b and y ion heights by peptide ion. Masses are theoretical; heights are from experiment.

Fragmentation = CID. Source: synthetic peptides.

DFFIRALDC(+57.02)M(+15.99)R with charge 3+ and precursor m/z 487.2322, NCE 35
m/z: 175.119; Int: 38 [y1]
m/z: 241.596; Int: 6 [y3^2+]
m/z: 263.103; Int: 171 [b2]
m/z: 299.110; Int: 11 [y4^2+]
m/z: 322.154; Int: 9 [y2]
m/z: 340.182; Int: 33 [b5^2+]
m/z: 355.652; Int: 13 [y5^2+]
m/z: 375.700; Int: 35 [b6^2+]
m/z: 391.170; Int: 33 [y6^2+]
m/z: 410.171; Int: 88 [b3]
m/z: 432.242; Int: 54 [b7^2+]
m/z: 469.221; Int: 319 [y7^2+]
m/z: 523.255; Int: 24 [b4]
m/z: 525.763; Int: 341 [y8^2+]
m/z: 569.771; Int: 18 [b9^2+]
m/z: 597.212; Int: 109 [y4]
m/z: 599.297; Int: 1000 [y9^2+]
m/z: 643.289; Int: 32 [b10^2+]
m/z: 672.831; Int: 28 [y10^2+]
m/z: 679.356; Int: 8 [b5]
m/z: 710.296; Int: 11 [y5]
m/z: 750.393; Int: 13 [b6]
m/z: 781.333; Int: 12 [y6]
m/z: 863.477; Int: 2 [b7]
m/z: 978.504; Int: 1 [b8]
m/z: 1050.518; Int: 1 [y8]

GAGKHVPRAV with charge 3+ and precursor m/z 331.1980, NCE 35
m/z: 118.086; Int: 1 [y1]
m/z: 129.066; Int: 50 [b2]
m/z: 186.087; Int: 14 [b3]
m/z: 189.123; Int: 2 [y2]
m/z: 221.642; Int: 138 [y4^2+]
m/z: 226.124; Int: 79 [b5^2+]
m/z: 271.176; Int: 125 [y5^2+]
m/z: 275.658; Int: 380 [b6^2+]
m/z: 314.182; Int: 16 [b4]
m/z: 324.185; Int: 2 [b7^2+]
m/z: 339.706; Int: 54 [y6^2+]
m/z: 345.224; Int: 10 [y3]
m/z: 402.235; Int: 4 [b8^2+]
m/z: 403.753; Int: 8 [y7^2+]
m/z: 432.264; Int: 409 [y8^2+]
m/z: 437.754; Int: 4 [b9^2+]
m/z: 442.277; Int: 1000 [y4]
m/z: 451.241; Int: 362 [b5]
m/z: 467.783; Int: 12 [y9^2+]
m/z: 541.346; Int: 41 [y5]
m/z: 550.310; Int: 42 [b6]
m/z: 678.405; Int: 10 [y6]

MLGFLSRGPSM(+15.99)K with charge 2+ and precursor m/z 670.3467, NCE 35
m/z: 245.132; Int: 171 [b2]
m/z: 294.148; Int: 60 [y2]
m/z: 302.153; Int: 214 [b3]
m/z: 346.181; Int: 14 [y6^2+]
m/z: 381.180; Int: 23 [y3]
m/z: 389.697; Int: 20 [y7^2+]
m/z: 403.223; Int: 38 [b7^2+]
m/z: 446.239; Int: 43 [y8^2+]
m/z: 449.222; Int: 146 [b4]
m/z: 478.233; Int: 97 [y4]
m/z: 480.260; Int: 15 [b9^2+]
m/z: 519.774; Int: 168 [y9^2+]
m/z: 535.254; Int: 239 [y5]
m/z: 548.284; Int: 1000 [y10^2+]
m/z: 562.306; Int: 91 [b5]
m/z: 597.294; Int: 66 [b11^2+]
m/z: 604.826; Int: 390 [y11^2+]
m/z: 649.338; Int: 72 [b6]
m/z: 691.356; Int: 168 [y6]
m/z: 778.388; Int: 728 [y7]
m/z: 805.439; Int: 363 [b7]
m/z: 862.460; Int: 194 [b8]
m/z: 891.472; Int: 613 [y8]
m/z: 959.513; Int: 27 [b9]
m/z: 1038.540; Int: 87 [y9]
m/z: 1046.545; Int: 183 [b10]
m/z: 1095.562; Int: 494 [y10]
m/z: 1193.581; Int: 165 [b11]
m/z: 1208.646; Int: 30 [y11]

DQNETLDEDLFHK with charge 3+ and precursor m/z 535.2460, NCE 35
m/z: 216.124; Int: 12 [y3^2+]
m/z: 244.093; Int: 102 [b2]
m/z: 284.172; Int: 16 [y2]
m/z: 330.179; Int: 15 [y5^2+]
m/z: 358.136; Int: 18 [b3]
m/z: 394.701; Int: 45 [y6^2+]
m/z: 431.240; Int: 22 [y3]
m/z: 452.214; Int: 115 [y7^2+]
m/z: 487.178; Int: 57 [b4]
m/z: 508.756; Int: 125 [y8^2+]
m/z: 544.324; Int: 15 [y4]
m/z: 559.280; Int: 113 [y9^2+]
m/z: 588.226; Int: 19 [b5]
m/z: 623.801; Int: 176 [y10^2+]
m/z: 659.351; Int: 22 [y5]
m/z: 680.823; Int: 1000 [y11^2+]
m/z: 701.310; Int: 43 [b6]
m/z: 744.852; Int: 16 [y12^2+]
m/z: 788.394; Int: 8 [y6]
m/z: 903.421; Int: 14 [y7]
m/z: 1060.406; Int: 8 [b9]
m/z: 1117.552; Int: 7 [y9]
m/z: 1320.559; Int: 1 [b11]

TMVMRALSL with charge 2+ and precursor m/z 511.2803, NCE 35
m/z: 219.134; Int: 442 [y2]
m/z: 233.095; Int: 367 [b2]
m/z: 280.182; Int: 3 [y5^2+]
m/z: 310.156; Int: 1 [b5^2+]
m/z: 332.164; Int: 157 [b3]
m/z: 332.218; Int: 157 [y3]
m/z: 345.675; Int: 7 [b6^2+]
m/z: 345.702; Int: 7 [y6^2+]
m/z: 395.236; Int: 102 [y7^2+]
m/z: 402.217; Int: 35 [b7^2+]
m/z: 403.255; Int: 49 [y4]
m/z: 445.733; Int: 587 [b8^2+]
m/z: 460.756; Int: 42 [y8^2+]
m/z: 463.204; Int: 38 [b4]
m/z: 559.356; Int: 111 [y5]
m/z: 619.305; Int: 65 [b5]
m/z: 690.343; Int: 408 [b6]
m/z: 690.397; Int: 408 [y6]
m/z: 789.465; Int: 1000 [y7]
m/z: 803.427; Int: 812 [b7]
m/z: 890.459; Int: 138 [b8]
m/z: 920.506; Int: 6 [y8]

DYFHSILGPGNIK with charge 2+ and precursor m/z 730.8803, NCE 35
m/z: 260.197; Int: 31 [y2]
m/z: 279.098; Int: 36 [b2]
m/z: 293.171; Int: 2 [y6^2+]
m/z: 374.240; Int: 36 [y3]
m/z: 382.174; Int: 32 [b6^2+]
m/z: 406.255; Int: 7 [y8^2+]
m/z: 426.166; Int: 22 [b3]
m/z: 431.261; Int: 28 [y4]
m/z: 467.227; Int: 23 [b8^2+]
m/z: 515.753; Int: 16 [b9^2+]
m/z: 518.301; Int: 489 [y10^2+]
m/z: 528.314; Int: 271 [y5]
m/z: 544.264; Int: 123 [b10^2+]
m/z: 563.225; Int: 240 [b4]
m/z: 585.336; Int: 929 [y6]
m/z: 591.835; Int: 215 [y11^2+]
m/z: 601.285; Int: 49 [b11^2+]
m/z: 650.257; Int: 274 [b5]
m/z: 657.828; Int: 165 [b12^2+]
m/z: 673.367; Int: 395 [y12^2+]
m/z: 698.420; Int: 869 [y7]
m/z: 763.341; Int: 258 [b6]
m/z: 811.504; Int: 465 [y8]
m/z: 876.425; Int: 579 [b7]
m/z: 898.536; Int: 1000 [y9]
m/z: 933.446; Int: 219 [b8]
m/z: 1030.499; Int: 22 [b9]
m/z: 1035.595; Int: 344 [y10]
m/z: 1087.521; Int: 116 [b10]
m/z: 1182.663; Int: 47 [y11]
m/z: 1201.564; Int: 101 [b11]
m/z: 1314.648; Int: 145 [b12]
m/z: 1345.726; Int: 2 [y12]

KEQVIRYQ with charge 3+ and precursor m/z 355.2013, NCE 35
m/z: 147.076; Int: 39 [y1]
m/z: 193.605; Int: 8 [b3^2+]
m/z: 233.624; Int: 7 [y3^2+]
m/z: 243.140; Int: 101 [b4^2+]
m/z: 258.145; Int: 21 [b2]
m/z: 290.166; Int: 238 [y4^2+]
m/z: 299.682; Int: 357 [b5^2+]
m/z: 310.140; Int: 167 [y2]
m/z: 339.700; Int: 275 [y5^2+]
m/z: 377.732; Int: 310 [b6^2+]
m/z: 386.203; Int: 311 [b3]
m/z: 403.730; Int: 15 [y6^2+]
m/z: 459.264; Int: 251 [b7^2+]
m/z: 466.241; Int: 1000 [y3]
m/z: 468.251; Int: 126 [y7^2+]
m/z: 485.272; Int: 677 [b4]
m/z: 579.325; Int: 449 [y4]
m/z: 598.356; Int: 6 [b5]
m/z: 678.393; Int: 5 [y5]
m/z: 754.457; Int: 1 [b6]
m/z: 806.452; Int: 1 [y6]

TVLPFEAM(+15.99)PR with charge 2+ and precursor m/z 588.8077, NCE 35
m/z: 175.119; Int: 4 [y1]
m/z: 201.123; Int: 132 [b2]
m/z: 272.172; Int: 34 [y2]
m/z: 310.147; Int: 1 [y5^2+]
m/z: 314.207; Int: 174 [b3]
m/z: 383.681; Int: 6 [y6^2+]
m/z: 411.260; Int: 5 [b4]
m/z: 419.207; Int: 41 [y3]
m/z: 432.208; Int: 1000 [y7^2+]
m/z: 488.750; Int: 822 [y8^2+]
m/z: 490.244; Int: 48 [y4]
m/z: 538.284; Int: 5 [y9^2+]
m/z: 558.329; Int: 16 [b5]
m/z: 619.287; Int: 29 [y5]
m/z: 687.371; Int: 24 [b6]
m/z: 758.408; Int: 19 [b7]
m/z: 766.355; Int: 24 [y6]
m/z: 863.408; Int: 801 [y7]
m/z: 905.444; Int: 37 [b8]
m/z: 976.492; Int: 133 [y8]
m/z: 1002.496; Int: 5 [b9]

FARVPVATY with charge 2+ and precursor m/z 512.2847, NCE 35
m/z: 182.081; Int: 287 [y1]
m/z: 219.113; Int: 28 [b2]
m/z: 283.129; Int: 302 [y2]
m/z: 286.171; Int: 4 [b5^2+]
m/z: 354.166; Int: 67 [y3]
m/z: 371.224; Int: 34 [b7^2+]
m/z: 375.214; Int: 25 [b3]
m/z: 421.748; Int: 1000 [b8^2+]
m/z: 438.751; Int: 118 [y8^2+]
m/z: 453.234; Int: 12 [y4]
m/z: 474.282; Int: 110 [b4]
m/z: 550.287; Int: 86 [y5]
m/z: 571.335; Int: 11 [b5]
m/z: 649.356; Int: 22 [y6]
m/z: 670.404; Int: 212 [b6]
m/z: 741.441; Int: 464 [b7]
m/z: 805.457; Int: 18 [y7]
m/z: 842.488; Int: 398 [b8]
m/z: 876.494; Int: 15 [y8]

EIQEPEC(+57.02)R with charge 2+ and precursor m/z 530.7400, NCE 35
m/z: 175.119; Int: 8 [y1]
m/z: 243.134; Int: 18 [b2]
m/z: 281.126; Int: 23 [y4^2+]
m/z: 335.150; Int: 42 [y2]
m/z: 345.647; Int: 1 [y5^2+]
m/z: 371.193; Int: 33 [b3]
m/z: 409.677; Int: 206 [y6^2+]
m/z: 464.192; Int: 14 [y3]
m/z: 466.219; Int: 9 [y7^2+]
m/z: 500.235; Int: 73 [b4]
m/z: 561.245; Int: 1000 [y4]
m/z: 597.288; Int: 1 [b5]
m/z: 690.288; Int: 249 [y5]
m/z: 726.330; Int: 7 [b6]
m/z: 818.346; Int: 90 [y6]
m/z: 886.361; Int: 5 [b7]

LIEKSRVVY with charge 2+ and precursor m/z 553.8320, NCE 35
m/z: 182.081; Int: 100 [y1]
m/z: 227.175; Int: 375 [b2]
m/z: 281.150; Int: 62 [y2]
m/z: 286.176; Int: 6 [b5^2+]
m/z: 312.179; Int: 3 [y5^2+]
m/z: 356.218; Int: 113 [b3]
m/z: 364.227; Int: 82 [b6^2+]
m/z: 376.227; Int: 83 [y6^2+]
m/z: 380.218; Int: 8 [y3]
m/z: 413.761; Int: 191 [b7^2+]
m/z: 440.748; Int: 568 [y7^2+]
m/z: 463.295; Int: 811 [b8^2+]
m/z: 484.313; Int: 43 [b4]
m/z: 497.290; Int: 408 [y8^2+]
m/z: 536.319; Int: 246 [y4]
m/z: 571.345; Int: 50 [b5]
m/z: 623.351; Int: 622 [y5]
m/z: 727.446; Int: 65 [b6]
m/z: 751.446; Int: 509 [y6]
m/z: 826.515; Int: 162 [b7]
m/z: 880.489; Int: 1000 [y7]
m/z: 925.583; Int: 101 [b8]
m/z: 993.573; Int: 18 [y8]

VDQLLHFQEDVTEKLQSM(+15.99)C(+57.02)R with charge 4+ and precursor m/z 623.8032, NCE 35
m/z: 215.103; Int: 93 [b2]
m/z: 285.112; Int: 8 [y4^2+]
m/z: 335.150; Int: 6 [y2]
m/z: 343.161; Int: 73 [b3]
m/z: 349.141; Int: 6 [y5^2+]
m/z: 356.504; Int: 4 [y8^3+]
m/z: 390.186; Int: 7 [y9^3+]
m/z: 405.683; Int: 15 [y6^2+]
m/z: 423.209; Int: 27 [y10^3+]
m/z: 427.232; Int: 22 [b7^2+]
m/z: 456.245; Int: 56 [b4]
m/z: 469.731; Int: 33 [y7^2+]
m/z: 482.185; Int: 31 [y3]
m/z: 491.261; Int: 75 [b8^2+]
m/z: 504.566; Int: 19 [y12^3+]
m/z: 534.252; Int: 107 [y8^2+]
m/z: 547.252; Int: 30 [y13^3+]
m/z: 555.783; Int: 111 [b9^2+]
m/z: 561.618; Int: 14 [b14^3+]
m/z: 569.217; Int: 77 [y4]
m/z: 569.329; Int: 77 [b5]
m/z: 584.776; Int: 701 [y9^2+]
m/z: 596.275; Int: 148 [y14^3+]
m/z: 599.312; Int: 57 [b15^3+]
m/z: 613.296; Int: 169 [b10^2+]
m/z: 634.310; Int: 159 [y10^2+]
m/z: 662.830; Int: 117 [b11^2+]
m/z: 671.009; Int: 3 [b17^3+]
m/z: 679.656; Int: 486 [y16^3+]
m/z: 691.824; Int: 312 [y11^2+]
m/z: 697.276; Int: 27 [y5]
m/z: 706.388; Int: 63 [b6]
m/z: 713.354; Int: 22 [b12^2+]
m/z: 717.350; Int: 395 [y17^3+]
m/z: 756.345; Int: 326 [y12^2+]
m/z: 760.037; Int: 365 [y18^3+]
m/z: 773.365; Int: 14 [b19^3+]
m/z: 777.875; Int: 36 [b13^2+]
m/z: 798.379; Int: 1000 [y19^3+]
m/z: 810.360; Int: 46 [y6]
m/z: 820.374; Int: 36 [y13^2+]
m/z: 841.923; Int: 11 [b14^2+]
m/z: 853.457; Int: 26 [b7]
m/z: 893.909; Int: 73 [y14^2+]
m/z: 898.465; Int: 9 [b15^2+]
m/z: 938.455; Int: 6 [y7]
m/z: 962.438; Int: 25 [y15^2+]
m/z: 962.494; Int: 25 [b16^2+]
m/z: 981.515; Int: 41 [b8]
m/z: 1006.010; Int: 5 [b17^2+]
m/z: 1018.980; Int: 9 [y16^2+]
m/z: 1067.497; Int: 2 [y8]
m/z: 1075.522; Int: 1 [y17^2+]
m/z: 1079.528; Int: 1 [b18^2+]
m/z: 1110.558; Int: 14 [b9]
m/z: 1168.545; Int: 3 [y9]
m/z: 1225.585; Int: 22 [b10]
m/z: 1324.653; Int: 2 [b11]

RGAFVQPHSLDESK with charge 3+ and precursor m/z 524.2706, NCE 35
m/z: 147.113; Int: 1 [y1]
m/z: 182.097; Int: 1 [y3^2+]
m/z: 234.145; Int: 289 [y2]
m/z: 239.611; Int: 1 [y4^2+]
m/z: 266.156; Int: 26 [b5^2+]
m/z: 285.167; Int: 7 [b3]
m/z: 296.153; Int: 2 [y5^2+]
m/z: 330.185; Int: 15 [b6^2+]
m/z: 339.669; Int: 33 [y6^2+]
m/z: 363.187; Int: 102 [y3]
m/z: 378.711; Int: 12 [b7^2+]
m/z: 408.198; Int: 29 [y7^2+]
m/z: 432.235; Int: 175 [b4]
m/z: 447.241; Int: 197 [b8^2+]
m/z: 456.725; Int: 274 [y8^2+]
m/z: 478.214; Int: 23 [y4]
m/z: 490.757; Int: 114 [b9^2+]
m/z: 531.304; Int: 184 [b5]
m/z: 547.299; Int: 40 [b10^2+]
m/z: 570.288; Int: 3 [y10^2+]
m/z: 591.298; Int: 51 [y5]
m/z: 604.812; Int: 368 [b11^2+]
m/z: 659.362; Int: 500 [b6]
m/z: 669.333; Int: 1000 [b12^2+]
m/z: 678.330; Int: 234 [y6]
m/z: 679.341; Int: 113 [y12^2+]
m/z: 707.852; Int: 15 [y13^2+]
m/z: 712.849; Int: 112 [b13^2+]
m/z: 756.415; Int: 35 [b7]
m/z: 815.389; Int: 64 [y7]
m/z: 893.474; Int: 31 [b8]
m/z: 912.442; Int: 221 [y8]
m/z: 980.506; Int: 6 [b9]
m/z: 1040.501; Int: 2 [y9]
m/z: 1093.590; Int: 2 [b10]
m/z: 1208.617; Int: 1 [b11]